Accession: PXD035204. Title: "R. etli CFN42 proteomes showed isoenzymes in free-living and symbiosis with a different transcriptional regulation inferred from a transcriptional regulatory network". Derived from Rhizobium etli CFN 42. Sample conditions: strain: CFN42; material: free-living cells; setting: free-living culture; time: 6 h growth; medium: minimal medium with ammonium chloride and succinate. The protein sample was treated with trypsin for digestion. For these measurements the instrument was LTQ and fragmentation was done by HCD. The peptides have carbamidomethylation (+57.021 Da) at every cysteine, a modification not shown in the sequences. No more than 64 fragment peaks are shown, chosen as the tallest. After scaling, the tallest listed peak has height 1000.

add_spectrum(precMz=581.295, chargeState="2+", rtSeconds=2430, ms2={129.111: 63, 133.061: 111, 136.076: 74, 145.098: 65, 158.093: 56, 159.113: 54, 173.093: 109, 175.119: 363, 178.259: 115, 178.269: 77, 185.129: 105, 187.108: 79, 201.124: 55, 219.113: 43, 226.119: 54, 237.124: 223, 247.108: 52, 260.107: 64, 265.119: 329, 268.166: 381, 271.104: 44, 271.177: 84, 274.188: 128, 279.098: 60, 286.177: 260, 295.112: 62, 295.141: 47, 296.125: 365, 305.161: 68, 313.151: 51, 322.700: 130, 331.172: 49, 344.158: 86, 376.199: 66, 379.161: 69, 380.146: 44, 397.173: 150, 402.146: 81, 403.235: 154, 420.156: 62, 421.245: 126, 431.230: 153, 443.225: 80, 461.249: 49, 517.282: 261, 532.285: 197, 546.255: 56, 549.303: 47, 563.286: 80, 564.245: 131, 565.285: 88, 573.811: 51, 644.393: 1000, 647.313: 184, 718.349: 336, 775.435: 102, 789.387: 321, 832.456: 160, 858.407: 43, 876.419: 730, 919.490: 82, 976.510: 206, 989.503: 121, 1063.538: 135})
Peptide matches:
1) ATISAADAQASR - 0.99
PTMs: none
Intensity explained: 35%
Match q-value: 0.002
From protein: tRNA threonylcarbamoyladenosine biosynthesis protein TsaE (RHE_CH00029, Q2KE74)
Ion assignments:
a2	145.098
y1-NH3	158.093
b2	173.093
y1	175.119
b3-H2O	268.166
b3	286.177
y4	461.249
y5	532.285
y6	647.313
y7	718.349
y8	789.387
y9-H2O	858.407
y9	876.419
y10	989.503